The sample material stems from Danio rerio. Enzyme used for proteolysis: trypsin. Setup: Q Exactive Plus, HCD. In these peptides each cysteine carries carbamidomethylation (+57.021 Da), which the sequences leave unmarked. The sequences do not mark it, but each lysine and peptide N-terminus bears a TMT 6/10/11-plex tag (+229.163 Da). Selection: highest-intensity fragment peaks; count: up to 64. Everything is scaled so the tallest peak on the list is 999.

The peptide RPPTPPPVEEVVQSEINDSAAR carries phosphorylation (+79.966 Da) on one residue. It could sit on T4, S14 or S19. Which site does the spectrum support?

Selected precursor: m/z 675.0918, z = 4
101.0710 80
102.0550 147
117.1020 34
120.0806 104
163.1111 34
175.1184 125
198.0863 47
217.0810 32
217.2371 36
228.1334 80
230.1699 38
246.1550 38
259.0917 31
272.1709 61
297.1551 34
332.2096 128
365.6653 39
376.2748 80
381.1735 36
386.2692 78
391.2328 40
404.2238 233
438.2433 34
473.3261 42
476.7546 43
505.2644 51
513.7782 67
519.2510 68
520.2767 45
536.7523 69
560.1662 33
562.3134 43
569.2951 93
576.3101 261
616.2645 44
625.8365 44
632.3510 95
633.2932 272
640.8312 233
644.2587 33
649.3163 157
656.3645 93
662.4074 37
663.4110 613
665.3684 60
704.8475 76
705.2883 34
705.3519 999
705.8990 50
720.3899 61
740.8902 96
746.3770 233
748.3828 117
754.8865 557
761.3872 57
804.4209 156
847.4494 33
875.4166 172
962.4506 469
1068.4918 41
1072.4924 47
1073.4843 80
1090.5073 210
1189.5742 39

T4 fits b10(2+) at 705.3519, b11(2+) at 754.8865 and y9 at 962.4506; the alternative, S14, fails to. Compatible with b10(2+) at 705.3519, b11(2+) at 754.8865 and y9 at 962.4506: T4. Not compatible: S19. The modified site is T4, giving RPPT[+79.9663]PPPVEEVVQSEINDSAAR.

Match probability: 99%
What each peak is: [(101.0710, "immonium Q"), (102.0550, "immonium E"), (175.1184, "y1"), (217.0810, "internal-SE"), (228.1334, "internal-VQ"), (230.1699, "cleaved tag"), (246.1550, "y2"), (259.0917, "internal-EE"), (332.2096, "b4-H3PO4(2+)"), (386.2692, "b1"), (391.2328, "internal-PPPV"), (404.2238, "y4"), (519.2510, "y5"), (520.2767, "internal-PPPVE"), (536.7523, "y10-H2O(2+)"), (576.3101, "b8(2+)"), (616.2645, "y6-NH3"), (633.2932, "y6"), (640.8312, "b9(2+)"), (649.3163, "internal-PPPVEE"), (656.3645, "b10-H3PO4(2+)"), (663.4110, "b4-H3PO4"), (705.3519, "b10(2+)"), (705.8990, "b11-H3PO4(2+)"), (746.3770, "y7"), (754.8865, "b11(2+)"), (761.3872, "b4"), (804.4209, "b12(2+)"), (875.4166, "y8"), (962.4506, "y9"), (1072.4924, "y10-H2O"), (1073.4843, "y10-NH3"), (1090.5073, "y10"), (1189.5742, "y11")]